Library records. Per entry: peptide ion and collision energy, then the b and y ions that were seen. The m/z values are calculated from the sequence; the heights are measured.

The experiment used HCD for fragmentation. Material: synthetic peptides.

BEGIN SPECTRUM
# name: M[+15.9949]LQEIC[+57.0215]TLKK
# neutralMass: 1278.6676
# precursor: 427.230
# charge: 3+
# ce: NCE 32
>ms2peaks
147.113 → 52 y1
194.650 → 2 y3^2+
245.173 → 7 y4^2+
261.127 → 19 b2
275.208 → 64 y2
325.189 → 55 y5^2+
381.731 → 15 y6^2+
388.292 → 33 y3
389.185 → 27 b3
446.252 → 5 y7^2+
489.340 → 80 y4
510.281 → 4 y8^2+
518.228 → 30 b4
566.823 → 3 y9^2+
649.370 → 100 y5
762.454 → 22 y6
891.497 → 19 y7
1019.555 → 3 y8
END SPECTRUM

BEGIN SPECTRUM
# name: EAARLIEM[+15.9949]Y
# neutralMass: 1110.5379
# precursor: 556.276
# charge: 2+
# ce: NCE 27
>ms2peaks
182.081 → 56 y1
201.087 → 8 b2
272.124 → 1 b3
329.117 → 61 y2
392.222 → 7 b7^2+
428.225 → 11 b4
458.159 → 14 y3
465.739 → 7 b8^2+
541.309 → 16 b5
654.393 → 68 b6
783.436 → 100 b7
840.428 → 7 y6
911.466 → 22 y7
930.471 → 49 b8
982.503 → 3 y8
END SPECTRUM

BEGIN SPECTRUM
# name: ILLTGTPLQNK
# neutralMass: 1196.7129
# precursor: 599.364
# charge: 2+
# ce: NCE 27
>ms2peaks
147.113 → 2 y1
227.175 → 100 b2
261.156 → 7 y2
300.179 → 1 y5^2+
340.259 → 15 b3
389.214 → 5 y3
429.738 → 2 y8^2+
441.307 → 8 b4
486.280 → 14 y9^2+
498.329 → 1 b5
502.298 → 1 y4
542.822 → 1 y10^2+
599.351 → 53 y5
700.399 → 10 y6
757.420 → 51 y7
858.468 → 75 y8
937.572 → 1 b9
971.552 → 90 y9
1084.636 → 10 y10
END SPECTRUM

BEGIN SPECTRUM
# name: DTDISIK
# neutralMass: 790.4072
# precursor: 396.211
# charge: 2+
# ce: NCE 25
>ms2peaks
147.113 → 15 y1
217.082 → 24 b2
260.197 → 6 y2
332.109 → 7 b3
338.697 → 6 y6^2+
347.229 → 27 y3
445.193 → 1 b4
460.313 → 29 y4
532.225 → 1 b5
575.340 → 100 y5
676.388 → 8 y6
END SPECTRUM

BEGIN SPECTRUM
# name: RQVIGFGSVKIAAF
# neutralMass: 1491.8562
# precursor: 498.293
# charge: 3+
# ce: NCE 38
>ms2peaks
166.086 → 100 y1
237.123 → 13 y2
277.674 → 2 b5^2+
285.167 → 16 b2
351.208 → 2 b6^2+
368.224 → 4 y7^2+
384.235 → 41 b3
497.319 → 19 b4
549.340 → 12 y5
554.341 → 81 b5
593.359 → 4 b11^2+
628.877 → 4 b12^2+
648.408 → 3 y6
701.409 → 8 b6
758.431 → 11 b7
792.461 → 5 y8
845.463 → 11 b8
944.531 → 20 b9
1072.626 → 3 b10
END SPECTRUM

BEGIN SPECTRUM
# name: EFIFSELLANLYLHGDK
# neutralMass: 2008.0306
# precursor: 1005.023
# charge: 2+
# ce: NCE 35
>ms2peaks
147.113 → 18 y1
277.118 → 100 b2
390.202 → 33 b3
456.220 → 59 y4
569.304 → 26 y5
732.367 → 33 y6
845.452 → 12 y7
866.429 → 13 b7
959.495 → 28 y8
1030.532 → 58 y9
1143.616 → 39 y10
1256.700 → 28 y11
1385.742 → 17 y12
1472.774 → 39 y13
1619.843 → 25 y14
END SPECTRUM

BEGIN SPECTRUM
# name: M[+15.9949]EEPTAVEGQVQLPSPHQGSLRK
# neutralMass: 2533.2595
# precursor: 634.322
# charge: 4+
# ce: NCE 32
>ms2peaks
147.113 → 7 y1
277.085 → 14 b2
369.540 → 2 y10^3+
406.128 → 25 b3
413.238 → 7 y7^2+
461.764 → 38 y8^2+
505.281 → 8 y9^2+
553.807 → 100 y10^2+
560.352 → 9 y5
604.228 → 6 b5
610.349 → 41 y11^2+
674.378 → 26 y12^2+
675.265 → 48 b6
688.410 → 13 y6
723.912 → 25 y13^2+
774.334 → 42 b7
787.942 → 4 y14^2+
816.452 → 23 y15^2+
825.469 → 6 y7
880.974 → 10 y16^2+
903.376 → 8 b8
922.522 → 12 y8
930.508 → 2 y17^2+
960.398 → 3 b9
1009.554 → 5 y9
1088.456 → 7 b10
1106.607 → 49 y10
1219.691 → 5 y11
END SPECTRUM

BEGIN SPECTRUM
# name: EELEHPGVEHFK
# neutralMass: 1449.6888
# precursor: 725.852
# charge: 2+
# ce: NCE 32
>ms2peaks
147.113 → 5 y1
259.092 → 27 b2
294.181 → 21 y2
372.177 → 6 b3
407.216 → 5 y7^2+
431.240 → 15 y3
475.746 → 11 y8^2+
501.219 → 5 b4
560.283 → 6 y4
579.265 → 14 b10^2+
638.278 → 26 b5
652.799 → 10 b11^2+
716.373 → 15 y6
813.425 → 100 y7
950.484 → 17 y8
1020.463 → 20 b9
1157.522 → 13 b10
END SPECTRUM

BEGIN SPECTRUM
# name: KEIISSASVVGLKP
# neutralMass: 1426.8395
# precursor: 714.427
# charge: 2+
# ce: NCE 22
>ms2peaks
116.071 → 22 y1
244.166 → 46 y2
258.145 → 9 b2
371.229 → 19 b3
414.271 → 14 y4
484.313 → 30 b4
507.795 → 4 b10^2+
513.340 → 8 y5
536.306 → 11 b11^2+
571.345 → 7 b5
592.848 → 11 b12^2+
656.895 → 86 b13^2+
658.377 → 5 b6
699.440 → 11 y7
729.414 → 9 b7
770.477 → 5 y8
816.446 → 3 b8
857.509 → 13 y9
915.515 → 10 b9
944.541 → 32 y10
1014.583 → 26 b10
1057.625 → 18 y11
1071.604 → 21 b11
1170.709 → 16 y12
1184.688 → 100 b12
1299.752 → 15 y13
END SPECTRUM

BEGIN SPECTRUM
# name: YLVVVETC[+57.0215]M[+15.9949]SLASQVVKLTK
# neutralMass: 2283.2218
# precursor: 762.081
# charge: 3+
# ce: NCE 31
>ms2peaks
147.113 → 7 y1
248.160 → 10 y2
277.155 → 100 b2
361.245 → 11 y3
376.223 → 39 b3
475.292 → 11 b4
489.340 → 13 y4
574.360 → 2 b5
588.408 → 6 y5
660.881 → 2 y12^2+
687.476 → 3 y6
740.897 → 9 y13^2+
791.421 → 24 y14^2+
855.942 → 32 y15^2+
902.567 → 11 y8
905.476 → 58 y16^2+
955.010 → 45 y17^2+
973.604 → 14 y9
1004.544 → 35 y18^2+
1061.087 → 2 y19^2+
1086.688 → 3 y10
1173.720 → 6 y11
1320.755 → 3 y12
1480.786 → 2 y13
1581.834 → 2 y14
END SPECTRUM

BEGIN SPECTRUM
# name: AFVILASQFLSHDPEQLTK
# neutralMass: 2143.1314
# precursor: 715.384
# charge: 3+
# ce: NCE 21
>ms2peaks
147.113 → 2 y1
219.113 → 28 b2
248.160 → 1 y2
318.181 → 29 b3
358.203 → 1 y6^2+
361.245 → 1 y3
431.265 → 16 b4
484.246 → 1 y8^2+
527.762 → 3 y9^2+
544.349 → 9 b5
584.304 → 2 y10^2+
615.386 → 5 b6
657.838 → 3 y11^2+
702.419 → 1 b7
715.398 → 100 y6
721.867 → 4 y12^2+
765.383 → 23 y13^2+
800.902 → 50 y14^2+
828.425 → 1 b15^2+
857.444 → 62 y15^2+
892.454 → 1 b16^2+
913.986 → 57 y16^2+
963.520 → 38 y17^2+
977.545 → 1 b9
999.520 → 1 b18^2+
END SPECTRUM

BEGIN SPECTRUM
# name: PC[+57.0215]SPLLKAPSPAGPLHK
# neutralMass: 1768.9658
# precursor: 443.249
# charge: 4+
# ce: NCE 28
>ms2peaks
147.113 → 7 y1
247.658 → 11 y4^2+
258.091 → 8 b2
276.169 → 18 y5^2+
284.172 → 14 y2
301.840 → 1 y9^3+
345.123 → 9 b3
360.214 → 30 y7^2+
368.217 → 3 y11^3+
397.256 → 4 y3
403.730 → 1 y8^2+
434.241 → 22 b8^2+
442.175 → 3 b4
452.256 → 8 y9^2+
475.957 → 3 y14^3+
482.768 → 5 b9^2+
487.775 → 6 y10^2+
494.309 → 20 y4
504.968 → 2 y15^3+
526.284 → 100 b10^2+
551.330 → 63 y5
551.822 → 5 y11^2+
555.260 → 12 b5
608.364 → 3 y12^2+
610.329 → 2 b12^2+
622.367 → 30 y6
638.840 → 2 b13^2+
668.344 → 16 b6
713.432 → 4 y14^2+
719.420 → 11 y7
796.439 → 1 b7
806.452 → 1 y8
867.476 → 2 b8
903.505 → 2 y9
974.542 → 1 y10
END SPECTRUM

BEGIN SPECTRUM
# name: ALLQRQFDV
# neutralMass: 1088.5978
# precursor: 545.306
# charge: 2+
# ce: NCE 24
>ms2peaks
118.086 → 11 y1
185.128 → 67 b2
233.113 → 45 y2
298.213 → 21 b3
355.719 → 5 b6^2+
380.182 → 10 y3
396.704 → 1 y6^2+
426.271 → 5 b4
429.253 → 6 b7^2+
453.246 → 76 y7^2+
486.767 → 79 b8^2+
508.240 → 4 y4
509.788 → 9 y8^2+
582.372 → 11 b5
664.341 → 31 y5
710.431 → 23 b6
792.400 → 72 y6
857.499 → 52 b7
905.484 → 100 y7
972.526 → 30 b8
1018.568 → 2 y8
END SPECTRUM

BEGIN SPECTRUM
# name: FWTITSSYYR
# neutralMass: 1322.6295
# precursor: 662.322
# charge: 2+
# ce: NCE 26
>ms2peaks
175.119 → 2 y1
334.155 → 40 b2
338.182 → 2 y2
435.203 → 15 b3
495.748 → 1 y8^2+
501.246 → 2 y3
548.287 → 1 b4
588.278 → 6 y4
588.788 → 7 y9^2+
649.334 → 1 b5
675.310 → 20 y5
776.357 → 49 y6
889.441 → 28 y7
990.489 → 100 y8
1176.568 → 6 y9
END SPECTRUM